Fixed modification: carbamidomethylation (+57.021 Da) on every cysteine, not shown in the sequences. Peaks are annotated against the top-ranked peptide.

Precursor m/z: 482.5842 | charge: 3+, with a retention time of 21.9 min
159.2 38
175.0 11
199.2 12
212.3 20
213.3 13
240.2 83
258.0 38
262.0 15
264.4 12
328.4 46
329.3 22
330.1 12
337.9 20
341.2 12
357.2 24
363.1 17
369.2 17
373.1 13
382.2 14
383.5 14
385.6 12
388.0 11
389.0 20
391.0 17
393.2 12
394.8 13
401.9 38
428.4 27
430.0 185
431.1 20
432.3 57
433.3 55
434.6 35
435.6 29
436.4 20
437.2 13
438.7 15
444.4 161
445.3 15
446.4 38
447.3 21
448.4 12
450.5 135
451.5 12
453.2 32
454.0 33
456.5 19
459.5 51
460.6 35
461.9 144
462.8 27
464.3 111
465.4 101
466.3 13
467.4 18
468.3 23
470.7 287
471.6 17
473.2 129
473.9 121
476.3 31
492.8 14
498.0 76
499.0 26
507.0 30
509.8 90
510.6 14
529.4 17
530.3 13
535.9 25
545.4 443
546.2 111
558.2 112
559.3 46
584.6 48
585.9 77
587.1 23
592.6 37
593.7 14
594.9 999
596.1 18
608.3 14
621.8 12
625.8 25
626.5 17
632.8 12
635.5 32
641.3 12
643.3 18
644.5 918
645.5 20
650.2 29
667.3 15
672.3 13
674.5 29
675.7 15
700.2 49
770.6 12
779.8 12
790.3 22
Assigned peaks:
401.9 → y6++
509.8 → y8++ +TD
545.4 → y9++ +A
594.9 → y10++ +V
430.0 → y11+++ +V
159.2 → b2+ +GT
357.2 → b4+ +VV
450.5 → y7-H2O++
240.2 → b3-H2O+
644.5 → y11++ or b7+
Plausible peptides:
#1 GTVVATDHNQYIK (99%)
Chemical formula: C63H100N18O21; Mass error: -0.2 ppm; Bonds covered: 5 of 12; Observed mass: 1444.731 Da; Stretches of unproven order: G1-T2, T6-D7, H8-K13

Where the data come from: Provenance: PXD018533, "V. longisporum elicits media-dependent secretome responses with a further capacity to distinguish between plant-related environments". Organism of origin: Verticillium longisporum. Sample details: strain: Vl43; material: culture supernatant (exoproteome); medium: simulated xylem medium; time: 4 days in test medium after 4 days pre-culture. Protease used: trypsin. MS2 spectra: CID, acquired on LTQ Orbitrap Velos. MS2 resolution: low (0.5 m/z tolerance).